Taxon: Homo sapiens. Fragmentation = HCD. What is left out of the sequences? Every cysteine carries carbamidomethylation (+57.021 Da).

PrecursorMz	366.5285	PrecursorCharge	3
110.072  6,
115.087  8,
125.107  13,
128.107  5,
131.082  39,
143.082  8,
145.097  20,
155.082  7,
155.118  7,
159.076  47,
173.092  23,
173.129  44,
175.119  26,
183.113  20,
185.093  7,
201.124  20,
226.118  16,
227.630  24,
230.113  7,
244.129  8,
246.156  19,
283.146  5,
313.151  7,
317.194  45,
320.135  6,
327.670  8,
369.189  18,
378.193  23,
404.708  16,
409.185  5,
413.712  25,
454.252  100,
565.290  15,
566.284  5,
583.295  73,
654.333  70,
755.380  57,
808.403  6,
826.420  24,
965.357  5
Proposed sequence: LSAATAEHAAR, 99%
Formula: C45H76N16O16
Precursor mass error: +1.0 ppm
Explained intensity: 94%
Backbone bonds with an ion: 9 of 10
From protein: Ras association domain-containing protein 7 (RASSF7, Q02833)
Protein positions: 196-206
Residues whose order the peaks leave open: L1-S2
Marked peaks: [(110.07, "immonium H"), (115.09, "int(AA-CO)"), (131.08, "int(SA-CO)"), (143.08, "int(AA)"), (145.10, "int(AT-CO)"), (155.08, "int(AT-H2O)"), (159.08, "int(SA)"), (173.09, "int(AT)"), (173.13, "a2"), (175.12, "y1"), (183.11, "b2-H2O"), (201.12, "b2"), (226.12, "int(AAT-H2O)"), (227.63, "y4^2+"), (230.11, "int(SAA)"), (244.13, "int(AAT)"), (246.16, "y2"), (283.15, "y5-H2O^2+"), (317.19, "y3"), (327.67, "y6^2+"), (369.19, "y7-H2O^2+"), (378.19, "y7^2+"), (404.71, "y8-H2O^2+"), (409.19, "int(AEHA)"), (413.71, "y8^2+"), (454.25, "y4"), (565.29, "y5-H2O"), (583.30, "y5"), (654.33, "y6"), (755.38, "y7"), (808.40, "y8-H2O"), (826.42, "y8")]